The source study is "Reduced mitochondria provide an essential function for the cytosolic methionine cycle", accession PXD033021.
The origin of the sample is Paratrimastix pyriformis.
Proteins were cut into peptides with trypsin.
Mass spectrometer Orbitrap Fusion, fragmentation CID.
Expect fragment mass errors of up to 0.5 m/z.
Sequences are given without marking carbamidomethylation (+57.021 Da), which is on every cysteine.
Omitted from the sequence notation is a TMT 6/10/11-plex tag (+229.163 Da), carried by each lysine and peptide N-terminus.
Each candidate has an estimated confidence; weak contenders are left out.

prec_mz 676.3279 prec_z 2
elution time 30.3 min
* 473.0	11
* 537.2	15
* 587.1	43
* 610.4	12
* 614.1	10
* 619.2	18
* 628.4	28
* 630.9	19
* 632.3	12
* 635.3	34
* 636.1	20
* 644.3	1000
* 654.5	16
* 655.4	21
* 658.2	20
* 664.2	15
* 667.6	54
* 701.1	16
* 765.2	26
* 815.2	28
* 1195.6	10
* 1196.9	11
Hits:
1) NQDVETNM(ox)R (90%)
Explained intensity: 7%
From protein: glutamate--tRNA ligase (PAPYR_6554, A0ABQ8UM84)
Location: 358-366
Organism: Paratrimastix pyriformis
Neutral mass: 1350.641 Da
Ions assigned: 765.2 = y6, 587.1 = b3, 815.2 = b5